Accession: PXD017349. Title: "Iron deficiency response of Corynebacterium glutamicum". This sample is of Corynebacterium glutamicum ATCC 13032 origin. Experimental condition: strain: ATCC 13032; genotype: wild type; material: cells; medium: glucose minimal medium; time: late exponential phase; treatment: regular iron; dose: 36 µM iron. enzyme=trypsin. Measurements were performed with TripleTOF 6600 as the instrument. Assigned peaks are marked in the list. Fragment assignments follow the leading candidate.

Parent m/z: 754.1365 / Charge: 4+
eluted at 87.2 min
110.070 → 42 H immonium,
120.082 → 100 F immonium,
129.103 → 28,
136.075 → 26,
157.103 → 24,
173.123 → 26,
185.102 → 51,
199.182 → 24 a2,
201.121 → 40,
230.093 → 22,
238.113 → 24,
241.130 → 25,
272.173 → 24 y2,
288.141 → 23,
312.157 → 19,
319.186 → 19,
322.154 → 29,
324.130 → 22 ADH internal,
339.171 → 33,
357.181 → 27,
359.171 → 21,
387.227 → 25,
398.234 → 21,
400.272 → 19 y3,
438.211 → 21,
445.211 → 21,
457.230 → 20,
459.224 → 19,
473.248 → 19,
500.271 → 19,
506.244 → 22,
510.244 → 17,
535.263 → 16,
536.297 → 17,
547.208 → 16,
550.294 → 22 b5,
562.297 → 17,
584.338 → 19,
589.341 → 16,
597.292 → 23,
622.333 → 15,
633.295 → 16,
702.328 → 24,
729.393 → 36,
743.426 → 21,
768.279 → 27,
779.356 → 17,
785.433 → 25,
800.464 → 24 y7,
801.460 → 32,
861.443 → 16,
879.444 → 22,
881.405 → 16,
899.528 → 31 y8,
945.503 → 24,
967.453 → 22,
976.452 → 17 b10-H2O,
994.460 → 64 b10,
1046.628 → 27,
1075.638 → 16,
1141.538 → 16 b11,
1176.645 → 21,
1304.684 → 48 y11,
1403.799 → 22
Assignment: LIADHGSEGNFIPSATVEEFVASLEKPR
Reliability: 90%
Modified residues: none
Cleavages seen: 8 of 27
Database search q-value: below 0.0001
Species: Corynebacterium glutamicum
Order not fixed by the main ion series: L1-H5, G6-N10, I12-V17, E18-F20, A22-E25, P27-R28